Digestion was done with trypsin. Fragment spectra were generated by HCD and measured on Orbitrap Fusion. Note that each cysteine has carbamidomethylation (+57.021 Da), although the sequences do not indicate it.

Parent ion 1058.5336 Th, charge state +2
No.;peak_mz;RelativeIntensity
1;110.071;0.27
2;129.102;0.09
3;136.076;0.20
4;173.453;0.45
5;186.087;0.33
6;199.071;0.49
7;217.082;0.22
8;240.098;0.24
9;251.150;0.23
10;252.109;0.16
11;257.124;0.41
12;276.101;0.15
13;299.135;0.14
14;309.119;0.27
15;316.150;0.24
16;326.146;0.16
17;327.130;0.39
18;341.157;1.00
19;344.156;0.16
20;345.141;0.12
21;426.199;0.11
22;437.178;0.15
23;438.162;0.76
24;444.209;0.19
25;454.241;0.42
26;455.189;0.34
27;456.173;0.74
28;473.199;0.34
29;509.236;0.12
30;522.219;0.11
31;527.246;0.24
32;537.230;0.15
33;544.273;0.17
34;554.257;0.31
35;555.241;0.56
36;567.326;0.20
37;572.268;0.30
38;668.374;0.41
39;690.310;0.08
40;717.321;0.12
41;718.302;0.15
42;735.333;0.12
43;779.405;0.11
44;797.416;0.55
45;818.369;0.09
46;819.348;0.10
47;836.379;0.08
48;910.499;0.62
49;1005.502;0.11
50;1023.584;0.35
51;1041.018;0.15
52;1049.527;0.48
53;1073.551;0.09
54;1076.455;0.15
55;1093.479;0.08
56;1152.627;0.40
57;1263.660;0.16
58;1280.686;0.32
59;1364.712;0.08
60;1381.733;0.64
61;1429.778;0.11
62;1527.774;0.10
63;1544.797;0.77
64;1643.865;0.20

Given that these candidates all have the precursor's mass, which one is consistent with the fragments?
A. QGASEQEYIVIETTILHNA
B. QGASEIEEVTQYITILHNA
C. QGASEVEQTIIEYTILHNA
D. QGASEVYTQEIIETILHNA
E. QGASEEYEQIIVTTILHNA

D: QGASEVYTQEIIETILHNA. Matches (b and y ions) = 9 for A, 9 for B, 12 for C, 20 for D and 9 for E.

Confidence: almost certain
Assigned peaks:
y(3) +HNA 341.157
y(4) +L 454.241
y(5) +I 567.326
y(6) +T 668.374
y(7) +E 797.416
y(8) +I 910.499
y(9) +I 1023.584
y(10) +E 1152.627
y(11) +Q 1280.686
y(12) +T 1381.733
y(13) +Y 1544.797
y(14) +V 1643.865
b(2) +QG 186.087
b(3) +A 257.124
b(4) +S 344.156
b(5) +E 473.199
b(6) +V 572.268
b(7) +Y 735.333
b(8) +T 836.379
b(10) +QE 1093.479
y(7)-H2O 779.405
y(11)-NH3 1263.660
y(12)-NH3 1364.712
y(13)-NH3 1527.774
b(3)-NH3 240.098
b(4)-H2O 326.146
b(4)-NH3 327.130
b(5)-H2O 455.189
b(5)-NH3 456.173
b(6)-H2O 554.257
b(6)-NH3 555.241
b(7)-H2O 717.321
b(7)-NH3 718.302
b(8)-H2O 818.369
b(8)-NH3 819.348
b(10)-NH3 1076.455
b(18)-NH3++ 1005.502
a(6) 544.273
prec-H2O++ 1049.527
internal SE-H2O 199.071
internal SE 217.082
internal LH 251.150
internal HN 252.109
internal SEV 316.150
internal GASE 345.141
internal YTQE 522.219
imm(H) 110.071
imm(Y) 136.076